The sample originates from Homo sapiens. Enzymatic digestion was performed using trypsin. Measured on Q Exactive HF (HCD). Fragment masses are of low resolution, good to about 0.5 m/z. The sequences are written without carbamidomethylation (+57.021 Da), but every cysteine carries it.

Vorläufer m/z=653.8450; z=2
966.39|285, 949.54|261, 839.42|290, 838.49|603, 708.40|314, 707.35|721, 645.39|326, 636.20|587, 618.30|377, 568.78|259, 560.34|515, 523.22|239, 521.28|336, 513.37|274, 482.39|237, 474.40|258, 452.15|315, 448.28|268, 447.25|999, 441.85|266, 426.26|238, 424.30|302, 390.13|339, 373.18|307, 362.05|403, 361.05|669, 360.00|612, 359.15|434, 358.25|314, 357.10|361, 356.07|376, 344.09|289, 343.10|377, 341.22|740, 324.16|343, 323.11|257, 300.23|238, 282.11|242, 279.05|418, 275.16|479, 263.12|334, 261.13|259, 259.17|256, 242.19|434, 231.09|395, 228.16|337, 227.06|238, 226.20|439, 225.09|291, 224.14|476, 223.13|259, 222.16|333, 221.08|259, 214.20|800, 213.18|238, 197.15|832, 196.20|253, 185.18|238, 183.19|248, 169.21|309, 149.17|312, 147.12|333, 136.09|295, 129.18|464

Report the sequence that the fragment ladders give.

For precursor m/z 653.8450 and charge 2+: neutral mass 1305.675 Da.

The y ions, taken from the C-terminus, build up from water plus a proton (19.018):
y1 147.12: +128.10 = K/Q
y 275.16: +128.04 = a mass that would fit K/Q, or A + G
y 390.13: +114.97 = D
y 447.25: +57.12 = G
y 560.34: +113.09 = L/I
y 707.35: +147.01 = F
y 838.49: +131.14 = M
y 966.39: +127.90 = K/Q
The whole peptide (MH+) lies 340.29 above the last y ion, matching an unresolved gap

Start at 1.007 (a proton) and follow the b series from the N-terminus:
b2 242.19: +241.18 = a mass that would fit K/Q + L/I
b3 341.22: +99.03 = V

That gives <241.18>V(K/Q)MFLGD<128.04>(K/Q); these steps do not settle the rest. L stands for leucine or isoleucine, which have the same mass.

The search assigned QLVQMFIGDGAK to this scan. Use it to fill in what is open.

241.18 = QL (calculated 241.143)
128.04 = GA (calculated 128.059)
The peptide's calculated mass is 1305.675 Da.

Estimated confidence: confident
Annotation:
y1 147.12
a2 214.20
b2-H2O 224.14
b2 242.19
y3 275.16
b3-NH3 324.16
b3 341.22
y4 390.13
y5 447.25
y5 isotope 448.28
y6 560.34
y7 707.35
y7 isotope 708.40
y8 838.49
y8 isotope 839.42
y9-NH3 949.54
y9 966.39